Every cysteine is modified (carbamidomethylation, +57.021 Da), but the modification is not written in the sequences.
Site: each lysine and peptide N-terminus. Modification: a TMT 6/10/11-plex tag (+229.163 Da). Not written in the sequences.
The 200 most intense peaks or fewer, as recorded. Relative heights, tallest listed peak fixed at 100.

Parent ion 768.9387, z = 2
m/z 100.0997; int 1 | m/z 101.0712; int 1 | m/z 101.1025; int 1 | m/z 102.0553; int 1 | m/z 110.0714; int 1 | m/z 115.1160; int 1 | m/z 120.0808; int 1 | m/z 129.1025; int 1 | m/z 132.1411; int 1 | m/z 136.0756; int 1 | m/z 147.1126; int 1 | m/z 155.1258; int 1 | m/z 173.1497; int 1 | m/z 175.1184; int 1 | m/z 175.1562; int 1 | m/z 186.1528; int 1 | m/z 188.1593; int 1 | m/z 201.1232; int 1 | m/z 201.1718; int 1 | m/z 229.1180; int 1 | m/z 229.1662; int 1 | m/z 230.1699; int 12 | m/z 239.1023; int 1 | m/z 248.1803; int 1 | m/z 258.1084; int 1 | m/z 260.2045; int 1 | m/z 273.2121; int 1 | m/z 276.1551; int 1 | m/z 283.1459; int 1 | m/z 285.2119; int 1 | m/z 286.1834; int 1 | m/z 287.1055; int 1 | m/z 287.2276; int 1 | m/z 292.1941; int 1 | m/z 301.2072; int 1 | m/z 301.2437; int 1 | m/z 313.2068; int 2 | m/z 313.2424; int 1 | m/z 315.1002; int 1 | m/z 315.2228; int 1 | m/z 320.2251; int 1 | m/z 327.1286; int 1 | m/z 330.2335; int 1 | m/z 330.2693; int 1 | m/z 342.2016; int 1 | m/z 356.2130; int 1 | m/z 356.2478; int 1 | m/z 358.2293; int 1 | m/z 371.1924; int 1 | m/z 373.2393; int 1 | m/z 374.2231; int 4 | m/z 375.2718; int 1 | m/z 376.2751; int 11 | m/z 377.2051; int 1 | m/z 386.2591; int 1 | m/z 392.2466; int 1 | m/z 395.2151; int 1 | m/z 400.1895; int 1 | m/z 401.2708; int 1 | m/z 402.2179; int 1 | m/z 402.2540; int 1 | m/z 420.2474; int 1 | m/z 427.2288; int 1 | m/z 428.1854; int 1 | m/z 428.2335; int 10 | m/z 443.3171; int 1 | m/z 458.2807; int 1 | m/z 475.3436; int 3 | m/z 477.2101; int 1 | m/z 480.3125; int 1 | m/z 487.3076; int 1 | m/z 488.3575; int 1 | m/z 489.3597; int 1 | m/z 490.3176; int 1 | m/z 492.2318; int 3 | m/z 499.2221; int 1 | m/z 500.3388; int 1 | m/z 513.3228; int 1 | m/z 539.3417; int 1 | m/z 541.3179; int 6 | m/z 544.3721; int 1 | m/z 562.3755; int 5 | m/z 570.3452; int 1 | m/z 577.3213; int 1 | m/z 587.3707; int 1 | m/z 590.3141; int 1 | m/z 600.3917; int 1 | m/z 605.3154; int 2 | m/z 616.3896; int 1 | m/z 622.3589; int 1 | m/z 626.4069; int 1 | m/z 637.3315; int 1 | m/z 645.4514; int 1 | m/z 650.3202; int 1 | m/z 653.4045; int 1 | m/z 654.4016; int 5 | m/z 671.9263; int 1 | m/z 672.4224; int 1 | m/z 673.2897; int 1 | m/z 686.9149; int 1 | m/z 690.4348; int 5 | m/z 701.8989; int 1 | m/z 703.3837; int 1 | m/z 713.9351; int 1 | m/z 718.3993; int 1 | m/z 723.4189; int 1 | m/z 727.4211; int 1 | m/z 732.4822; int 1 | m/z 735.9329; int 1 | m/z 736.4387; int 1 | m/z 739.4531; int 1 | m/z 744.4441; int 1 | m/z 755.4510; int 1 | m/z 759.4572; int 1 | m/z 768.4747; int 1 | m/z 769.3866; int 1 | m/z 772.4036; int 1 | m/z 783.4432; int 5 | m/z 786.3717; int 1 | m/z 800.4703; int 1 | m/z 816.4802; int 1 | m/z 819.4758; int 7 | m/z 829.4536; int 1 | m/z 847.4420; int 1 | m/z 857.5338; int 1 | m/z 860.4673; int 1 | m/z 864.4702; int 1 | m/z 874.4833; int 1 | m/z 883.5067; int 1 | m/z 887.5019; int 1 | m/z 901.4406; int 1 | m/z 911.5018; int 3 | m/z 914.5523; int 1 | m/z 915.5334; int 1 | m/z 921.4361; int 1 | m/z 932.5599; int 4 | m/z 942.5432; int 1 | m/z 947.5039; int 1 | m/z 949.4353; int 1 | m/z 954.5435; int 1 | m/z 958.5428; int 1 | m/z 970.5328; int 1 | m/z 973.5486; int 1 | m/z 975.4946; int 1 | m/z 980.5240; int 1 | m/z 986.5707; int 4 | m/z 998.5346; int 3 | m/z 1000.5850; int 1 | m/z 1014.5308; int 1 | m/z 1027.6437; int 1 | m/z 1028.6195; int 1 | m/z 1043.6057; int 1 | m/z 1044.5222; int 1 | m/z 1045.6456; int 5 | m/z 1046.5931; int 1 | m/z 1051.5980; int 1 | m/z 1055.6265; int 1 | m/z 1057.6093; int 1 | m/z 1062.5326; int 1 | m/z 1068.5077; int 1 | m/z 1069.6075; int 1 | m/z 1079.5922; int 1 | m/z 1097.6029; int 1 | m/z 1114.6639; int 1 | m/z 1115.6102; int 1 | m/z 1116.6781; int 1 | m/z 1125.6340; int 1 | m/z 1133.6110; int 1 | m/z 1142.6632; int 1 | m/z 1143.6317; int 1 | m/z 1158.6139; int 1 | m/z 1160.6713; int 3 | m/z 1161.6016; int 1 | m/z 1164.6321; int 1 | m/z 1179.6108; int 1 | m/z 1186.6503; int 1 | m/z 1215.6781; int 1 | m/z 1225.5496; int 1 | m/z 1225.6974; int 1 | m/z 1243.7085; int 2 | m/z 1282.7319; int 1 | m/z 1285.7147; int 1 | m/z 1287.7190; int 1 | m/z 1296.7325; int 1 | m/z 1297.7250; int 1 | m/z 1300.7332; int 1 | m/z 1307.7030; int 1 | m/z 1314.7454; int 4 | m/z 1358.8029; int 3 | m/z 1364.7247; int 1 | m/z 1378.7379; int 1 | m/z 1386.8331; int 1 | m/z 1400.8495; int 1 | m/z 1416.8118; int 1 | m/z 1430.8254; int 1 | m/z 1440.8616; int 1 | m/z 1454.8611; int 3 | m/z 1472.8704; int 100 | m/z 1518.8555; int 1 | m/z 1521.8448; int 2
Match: M(ox)DLIEQSVK (0.99)
Modified residues: oxidation on M1
Molecular formula: C61[13C]8H119N13[15N]2O21S
Monoisotopic mass: 1535.8635 Da
Matched intensity: 37%
Bond coverage: 8 of 8
Species: Staphylococcus aureus
Fragment assignments: 230.17 -> whole tag | 376.28 -> y1+ | 428.23 -> b2-CH4SO+ | 819.48 -> y5+ | 541.32 -> b3-CH4SO+ | 562.38 -> y3+ | 654.40 -> b4-CH4SO+ | 783.44 -> b5-CH4SO+ | 690.43 -> y4+ | 1045.65 -> y7+ | 932.56 -> y6+ | 475.34 -> y2+ | 492.23 -> b2+ | 911.50 -> b6-CH4SO+ | 998.53 -> b7-CH4SO+ | 1160.67 -> y8+ | 605.32 -> b3+ | 1097.60 -> b8-CH4SO+ | 718.40 -> b4+ | 377.21 -> b1+ | 847.44 -> b5+ | 672.42 -> y4-H2O+ | 975.49 -> b6+ | 1062.53 -> b7+ | 1142.66 -> y8-H2O+ | 577.32 -> a3+ | 1161.60 -> b8+ | 1044.52 -> b7-H2O+ | 102.06 -> immonium E | 101.07 -> immonium Q | 915.53 -> y6-NH3+ | 1028.62 -> y7-NH3+ | 371.19 -> IEQ internal | 342.20 -> DLI internal | 914.55 -> y6-H2O+ | 947.50 -> a6+ | 1133.61 -> a8+

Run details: Sample origin: Staphylococcus aureus. The proteins had been digested by trypsin. The peptides were measured on Q Exactive.